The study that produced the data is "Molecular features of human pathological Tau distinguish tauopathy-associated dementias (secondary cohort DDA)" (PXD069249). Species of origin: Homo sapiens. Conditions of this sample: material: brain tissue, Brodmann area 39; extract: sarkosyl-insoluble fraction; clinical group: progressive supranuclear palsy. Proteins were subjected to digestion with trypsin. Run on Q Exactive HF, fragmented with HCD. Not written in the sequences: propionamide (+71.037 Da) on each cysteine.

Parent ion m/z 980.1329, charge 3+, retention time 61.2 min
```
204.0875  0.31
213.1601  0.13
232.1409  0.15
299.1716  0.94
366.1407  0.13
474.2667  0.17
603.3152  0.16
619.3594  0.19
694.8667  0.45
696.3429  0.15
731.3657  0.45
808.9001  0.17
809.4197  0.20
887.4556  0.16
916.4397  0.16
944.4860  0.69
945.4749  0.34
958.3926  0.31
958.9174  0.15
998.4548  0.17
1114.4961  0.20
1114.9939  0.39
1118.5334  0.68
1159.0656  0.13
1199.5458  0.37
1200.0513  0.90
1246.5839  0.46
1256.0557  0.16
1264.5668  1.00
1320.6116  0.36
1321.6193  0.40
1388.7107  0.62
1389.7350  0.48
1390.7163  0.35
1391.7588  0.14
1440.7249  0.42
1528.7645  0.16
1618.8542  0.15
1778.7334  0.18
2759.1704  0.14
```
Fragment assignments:
299.1716 → b3
1200.0513 → y23^2+ M+1
944.4860 → y9
1118.5334 → y10
1246.5839 → y12
731.3657 → y6
1114.9939 → y21^2+ M+1
1199.5458 → y23^2+
1320.6116 → y25^2+
958.3926 → y18^2+
1114.4961 → y21^2+
1778.7334 → y17
474.2667 → y4
887.4556 → y8
603.3152 → y5
232.1409 → y2
Suggested sequence: LGQLEGLLQAHGDEGCGACGGVQEELGR (high)
Calculated mass: 2937.3709 Da; Mass error: +2.0 ppm; Bonds covered: 13 of 27; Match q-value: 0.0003; Source protein: EMILIN-1 (EMILIN1, Q9Y6C2); Residues: 567-594; Taxon: Homo sapiens; Measured neutral mass: 2937.377 Da